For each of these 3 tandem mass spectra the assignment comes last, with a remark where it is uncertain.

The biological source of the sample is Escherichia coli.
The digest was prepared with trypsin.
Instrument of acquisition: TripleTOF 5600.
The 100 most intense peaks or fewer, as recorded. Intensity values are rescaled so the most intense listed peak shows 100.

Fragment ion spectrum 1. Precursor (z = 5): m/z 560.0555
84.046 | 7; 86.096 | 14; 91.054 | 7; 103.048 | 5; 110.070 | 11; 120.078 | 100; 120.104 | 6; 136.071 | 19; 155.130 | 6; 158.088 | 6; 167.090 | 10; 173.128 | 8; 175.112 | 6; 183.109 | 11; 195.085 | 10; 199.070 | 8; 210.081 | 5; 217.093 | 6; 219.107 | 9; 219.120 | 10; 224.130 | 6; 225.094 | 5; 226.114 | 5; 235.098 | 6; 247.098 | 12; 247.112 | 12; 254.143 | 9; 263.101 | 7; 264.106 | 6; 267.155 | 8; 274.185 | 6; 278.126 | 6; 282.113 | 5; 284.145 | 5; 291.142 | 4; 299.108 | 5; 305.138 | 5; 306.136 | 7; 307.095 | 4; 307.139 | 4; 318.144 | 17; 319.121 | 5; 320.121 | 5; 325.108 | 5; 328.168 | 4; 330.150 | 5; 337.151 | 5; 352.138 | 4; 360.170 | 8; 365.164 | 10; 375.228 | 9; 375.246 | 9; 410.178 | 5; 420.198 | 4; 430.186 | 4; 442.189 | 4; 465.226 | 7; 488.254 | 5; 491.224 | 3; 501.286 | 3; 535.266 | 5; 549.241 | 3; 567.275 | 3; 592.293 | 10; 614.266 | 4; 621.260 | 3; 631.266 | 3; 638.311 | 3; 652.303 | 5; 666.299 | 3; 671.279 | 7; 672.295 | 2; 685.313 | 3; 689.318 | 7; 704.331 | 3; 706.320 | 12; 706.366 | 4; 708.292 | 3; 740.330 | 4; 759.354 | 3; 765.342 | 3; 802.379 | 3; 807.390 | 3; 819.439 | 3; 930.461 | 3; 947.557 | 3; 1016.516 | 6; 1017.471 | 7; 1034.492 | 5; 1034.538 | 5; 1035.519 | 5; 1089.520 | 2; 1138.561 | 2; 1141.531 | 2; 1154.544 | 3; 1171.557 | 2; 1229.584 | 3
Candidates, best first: {"M(+15.99)VAFSNYFFDTTQGHSQINGC(+57.02)TVR": 0.90}
Error: -0.7 ppm
Peak assignments: imm. F at 120.078 | b3 at 318.144 | imm. L/I at 86.096 | b2 at 247.112 | y6 at 706.320 | imm. H at 110.070 | a2 at 219.120 | y5 at 592.293 | y3 at 375.228 | y8-H2O 2+ at 465.226 | y9-NH3 at 1017.471 | y1-NH3 at 158.088 | y2 at 274.185 | internal-QGHS at 410.178 | y9 at 1034.492 | y4 at 535.266 | b6 at 666.299 | y7-NH3 at 802.379 | y8-NH3 at 930.461 | y10-NH3 at 1154.544 | y10 at 1171.557

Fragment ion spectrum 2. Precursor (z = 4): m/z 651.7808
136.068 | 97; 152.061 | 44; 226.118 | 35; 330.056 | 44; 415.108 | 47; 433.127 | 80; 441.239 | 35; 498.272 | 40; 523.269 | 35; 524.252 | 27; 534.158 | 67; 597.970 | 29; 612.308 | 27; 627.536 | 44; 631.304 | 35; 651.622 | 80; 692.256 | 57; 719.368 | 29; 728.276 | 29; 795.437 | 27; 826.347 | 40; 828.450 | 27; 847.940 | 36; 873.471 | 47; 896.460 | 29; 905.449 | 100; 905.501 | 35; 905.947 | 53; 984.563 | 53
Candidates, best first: {"RFHTLSGGKPQVEGAEDYTDS(+79.97)DD": 0.30, "RFHTLSGGKPQVEGAEDY(+79.97)TDSDD": 0.25, "anything else": 0.45}
The doubt is over which residue is modified.
Peak assignments (top candidate): b17 2+ at 905.449 | y4-H3PO4 at 433.127 | y5-H3PO4 at 534.158 | b17 2+ iso1 at 905.947 | b16 2+ at 847.940 | b3 at 441.239

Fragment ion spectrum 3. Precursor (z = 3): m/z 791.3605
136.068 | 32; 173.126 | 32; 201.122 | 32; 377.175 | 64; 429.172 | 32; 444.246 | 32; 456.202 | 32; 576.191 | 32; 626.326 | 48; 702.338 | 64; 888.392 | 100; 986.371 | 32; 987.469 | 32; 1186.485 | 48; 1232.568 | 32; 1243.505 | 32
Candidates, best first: {"VETTDGVVQLSGTVDS(+79.97)QAQSDR": 0.70, "VETTDGVVQLSGTVDSQAQS(+79.97)DR": 0.20}
The doubt is over which residue is modified.
Peak assignments (top candidate): y8-H3PO4 at 888.392 | b7 at 702.338 | y10 at 1186.485 | a2 at 201.122 | y8 at 986.371 | y9-H3PO4 at 987.469 | y12-H3PO4 at 1232.568 | y11 at 1243.505